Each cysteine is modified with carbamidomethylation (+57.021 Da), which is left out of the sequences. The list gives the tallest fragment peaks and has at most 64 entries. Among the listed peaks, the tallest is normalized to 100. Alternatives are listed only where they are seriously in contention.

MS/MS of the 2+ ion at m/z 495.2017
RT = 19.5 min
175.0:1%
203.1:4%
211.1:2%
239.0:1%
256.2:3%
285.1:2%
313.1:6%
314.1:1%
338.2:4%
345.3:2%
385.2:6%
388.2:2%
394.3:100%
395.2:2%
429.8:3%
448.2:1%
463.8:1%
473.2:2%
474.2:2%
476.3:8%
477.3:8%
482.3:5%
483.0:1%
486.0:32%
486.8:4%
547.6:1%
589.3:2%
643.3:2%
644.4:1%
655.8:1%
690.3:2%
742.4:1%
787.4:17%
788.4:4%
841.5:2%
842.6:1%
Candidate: SDPTDGHGGF
Estimated confidence: fair, 80%
Measured neutral mass: 988.389 Da
Interpreted peaks:
175.0:1% (unknown)
203.1:4% (b2)
211.1:2% (unknown)
239.0:1% (unknown)
256.2:3% (unknown)
285.1:2% (unknown)
313.1:6% (unknown)
314.1:1% (unknown)
338.2:4% (unknown)
345.3:2% (unknown)
385.2:6% (y8-H2O^2)
388.2:2% (unknown)
394.3:100% (y8^2)
395.2:2% (unknown)
429.8:3% (unknown)
448.2:1% (unknown)
463.8:1% (unknown)
473.2:2% (unknown)
474.2:2% (y5)
476.3:8% (unknown)
477.3:8% (unknown)
482.3:5% (unknown)
483.0:1% (unknown)
486.0:32% (precursor-H2O^2)
486.8:4% (unknown)
547.6:1% (unknown)
589.3:2% (unknown)
643.3:2% (unknown)
644.4:1% (unknown)
655.8:1% (unknown)
690.3:2% (unknown)
742.4:1% (unknown)
787.4:17% (y8)
788.4:4% (y8+i)
841.5:2% (unknown)
842.6:1% (unknown)

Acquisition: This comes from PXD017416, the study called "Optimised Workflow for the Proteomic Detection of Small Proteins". Taxon: Bacillus subtilis subsp. subtilis str. 168. Recorded for this sample: strain: 168 trp+; material: cells (intracellular proteins); extract: Lys-C digest; method: LTQ Orbitrap Elite, CID. Fragmentation was done with CID. Fragments were measured at unit resolution, so match them within 0.5 m/z.